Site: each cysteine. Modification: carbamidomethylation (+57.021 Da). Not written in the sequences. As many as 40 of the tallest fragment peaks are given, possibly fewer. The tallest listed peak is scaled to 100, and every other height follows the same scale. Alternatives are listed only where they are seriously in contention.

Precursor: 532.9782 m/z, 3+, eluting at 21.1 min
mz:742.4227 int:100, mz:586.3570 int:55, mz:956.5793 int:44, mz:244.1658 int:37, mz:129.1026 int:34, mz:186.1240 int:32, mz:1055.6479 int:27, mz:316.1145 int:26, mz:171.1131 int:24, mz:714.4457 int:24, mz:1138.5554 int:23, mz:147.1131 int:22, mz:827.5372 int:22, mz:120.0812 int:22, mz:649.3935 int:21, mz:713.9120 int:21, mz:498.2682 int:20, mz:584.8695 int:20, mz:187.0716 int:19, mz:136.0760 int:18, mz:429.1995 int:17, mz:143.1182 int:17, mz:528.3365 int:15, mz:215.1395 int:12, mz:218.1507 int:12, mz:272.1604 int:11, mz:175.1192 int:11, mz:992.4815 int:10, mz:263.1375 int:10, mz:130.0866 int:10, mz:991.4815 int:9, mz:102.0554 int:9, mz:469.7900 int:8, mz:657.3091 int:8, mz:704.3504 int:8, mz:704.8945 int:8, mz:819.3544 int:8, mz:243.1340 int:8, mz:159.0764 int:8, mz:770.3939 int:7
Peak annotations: 147.1131 (y1 +K), 218.1507 (y2 +A), 586.3570 (y6), 714.4457 (y7 +K), 827.5372 (y8 +L), 956.5793 (y9 +E), 1055.6479 (y10 +V), 584.8695 (y11(2+) +L), 649.3935 (y12(2+) +E), 713.9120 (y13(2+) +E), 742.4227 (y14(2+) +G), 171.1131 (b2 +LG), 429.1995 (b4 +EE), 770.3939 (b7 +LVE), 129.1026 (y1-H2O), 130.0866 (y1-NH3), 469.7900 (y9-H2O(2+)), 143.1182 (a2), 272.1604 (a3), 159.0764 (internal SA), 187.0716 (internal GE), 215.1395 (internal EL-CO), 243.1340 (internal EL), 316.1145 (internal GEE), 102.0554 (immonium E)
Rank 1: LGEELVELKPSALAK [99%]
Mods: none
Elemental formula: C72H125N17O23
Calculated mass: 1595.9134 Da
Precursor error: -0.4 ppm
Source protein: Dual-action ribosomal maturation protein DarP (darP, Q9KP43)
Residues: 38-52
Species: Vibrio cholerae

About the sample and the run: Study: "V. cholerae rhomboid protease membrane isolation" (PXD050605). Organism(s): Vibrio cholerae O1 biovar El Tor str. N16961. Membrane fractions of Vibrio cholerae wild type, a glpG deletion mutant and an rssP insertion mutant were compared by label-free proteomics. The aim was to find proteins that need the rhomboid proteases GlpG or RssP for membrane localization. The sample: strain: N16961; material: membrane fraction; fraction: gel band 10. Proteins were subjected to digestion with trypsin. Data were collected on Orbitrap Fusion Lumos.